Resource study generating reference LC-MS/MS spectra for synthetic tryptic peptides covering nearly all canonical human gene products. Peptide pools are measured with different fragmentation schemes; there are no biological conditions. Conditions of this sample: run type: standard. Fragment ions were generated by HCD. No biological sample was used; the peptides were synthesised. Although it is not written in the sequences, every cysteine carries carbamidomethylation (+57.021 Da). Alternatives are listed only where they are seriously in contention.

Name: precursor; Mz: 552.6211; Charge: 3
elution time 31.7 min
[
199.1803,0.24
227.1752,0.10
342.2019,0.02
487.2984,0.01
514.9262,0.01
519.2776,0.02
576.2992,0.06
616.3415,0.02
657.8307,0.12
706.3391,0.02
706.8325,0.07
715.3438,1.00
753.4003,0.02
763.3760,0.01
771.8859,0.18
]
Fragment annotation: y12^2 715.3438, a2 199.1803, y13^2 771.8859, y11^2 657.8307, b2 227.1752, y12-NH3^2 706.8325, y10^2 576.2992, y6 753.4003, b3 342.2019, y9^2 519.2776, y12-H2O^2 706.3391, y5 616.3415, y13-NH3^2 763.3760, y13^3 514.9262, y4 487.2984
Sequence: IIDYNGNLHEALQR [very strong]
Modified residues: none | Monoisotopic mass: 1654.8427 Da | Precursor mass error: -0.8 ppm | Explained intensity: 100% | Precursor neutral mass: 1654.841 Da | Order not fixed by the main ion series: G6-L8, A11-R14